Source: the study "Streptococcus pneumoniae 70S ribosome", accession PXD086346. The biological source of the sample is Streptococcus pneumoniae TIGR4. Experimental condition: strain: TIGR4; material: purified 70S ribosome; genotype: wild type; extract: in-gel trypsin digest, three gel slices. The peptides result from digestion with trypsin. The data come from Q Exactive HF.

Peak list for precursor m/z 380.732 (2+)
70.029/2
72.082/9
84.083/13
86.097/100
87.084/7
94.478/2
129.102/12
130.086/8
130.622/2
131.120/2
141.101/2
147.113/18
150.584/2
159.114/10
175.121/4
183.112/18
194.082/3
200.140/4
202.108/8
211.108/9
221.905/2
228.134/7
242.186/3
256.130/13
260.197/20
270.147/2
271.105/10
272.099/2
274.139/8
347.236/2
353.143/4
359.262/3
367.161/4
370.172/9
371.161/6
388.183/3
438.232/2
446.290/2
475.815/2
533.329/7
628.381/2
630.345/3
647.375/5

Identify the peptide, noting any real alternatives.
LNSSVIK
Certainty: 0.99

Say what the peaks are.
  86.097 L/I immonium
  260.197 y2
  147.113 y1
  256.130 internal SSV-H2O
  129.102 y1-H2O
  211.108 b2-NH3
  72.082 V immonium
  130.086 y1-NH3
  274.139 internal SSV
  228.134 b2
  533.329 y5
  647.375 y6
  200.140 a2
  388.183 internal NSSV
  359.262 y3
  242.186 y2-H2O
  630.345 y6-NH3

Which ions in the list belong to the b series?
b2.

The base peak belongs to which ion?
You are looking at L/I immonium at m/z 86.097, which corresponds to the immonium ion of leucine or isoleucine.